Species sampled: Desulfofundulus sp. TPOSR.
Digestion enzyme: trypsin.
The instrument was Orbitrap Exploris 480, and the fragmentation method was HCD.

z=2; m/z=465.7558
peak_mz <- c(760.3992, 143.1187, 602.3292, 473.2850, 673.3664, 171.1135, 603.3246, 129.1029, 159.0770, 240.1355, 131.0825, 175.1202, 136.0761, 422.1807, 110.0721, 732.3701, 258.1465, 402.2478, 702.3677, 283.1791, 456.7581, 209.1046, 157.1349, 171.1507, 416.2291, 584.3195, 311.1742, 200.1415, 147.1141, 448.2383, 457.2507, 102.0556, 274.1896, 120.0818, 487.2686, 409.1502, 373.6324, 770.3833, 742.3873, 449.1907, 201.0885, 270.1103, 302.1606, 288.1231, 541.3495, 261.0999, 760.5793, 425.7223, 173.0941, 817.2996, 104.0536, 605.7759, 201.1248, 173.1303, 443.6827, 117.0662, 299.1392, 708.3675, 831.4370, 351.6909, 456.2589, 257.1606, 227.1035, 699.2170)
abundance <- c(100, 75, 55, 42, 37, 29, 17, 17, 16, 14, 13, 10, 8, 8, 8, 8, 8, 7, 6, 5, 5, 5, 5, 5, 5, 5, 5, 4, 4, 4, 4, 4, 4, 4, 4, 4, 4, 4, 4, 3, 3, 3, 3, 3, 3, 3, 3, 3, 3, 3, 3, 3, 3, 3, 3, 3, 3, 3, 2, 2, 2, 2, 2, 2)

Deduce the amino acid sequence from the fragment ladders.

The uncharged mass of the precursor at m/z 465.7558 (2+) is 929.497 Da.

For the y series, read from the C-terminus and start from water plus a proton (19.018):
y1 175.1202: +156.1024 = R
y2 274.1896: +99.0694 = V
y3 402.2478: +128.0582 = Q
y4 473.2850: +71.0372 = A
y5 602.3292: +129.0442 = E
y6 673.3664: +71.0372 = A
y7 760.3992: +87.0328 = S
What remains between the final y ion and the whole peptide (MH+)? 170.11 = a gap, perhaps A + V, or G + L/I

Series: b; read from: N-terminus; start: a proton (1.007):
b2 171.1135: +170.1062 = a gap, perhaps A + V, or G + L/I
b3 258.1465: +87.0330 = S

The steps fix <170.1062>SAEAQVR, where a mass stands for residues that they leave open.

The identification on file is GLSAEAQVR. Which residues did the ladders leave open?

170.1062 Da is GL, whose residues add up to 170.106.
Whole peptide: calculated 929.493 Da, measured 929.497.

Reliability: high, 99%
Identified fragments: [(102.0556, "Imm-E"), (131.0825, "internal SA-28"), (143.1187, "a2"), (159.0770, "internal SA"), (171.1135, "b2"), (173.0941, "internal AE-28"), (173.1303, "internal LS-28"), (175.1202, "y1"), (201.0885, "internal AE"), (201.1248, "internal LS"), (240.1355, "b3-18"), (257.1606, "y2-17"), (258.1465, "b3"), (270.1103, "internal SAE-18"), (274.1896, "y2"), (288.1231, "internal SAE"), (311.1742, "b4-18"), (402.2478, "y3"), (456.2589, "y4-17"), (473.2850, "y4"), (584.3195, "y5-18"), (602.3292, "y5"), (673.3664, "y6"), (742.3873, "y7-18"), (760.3992, "y7")]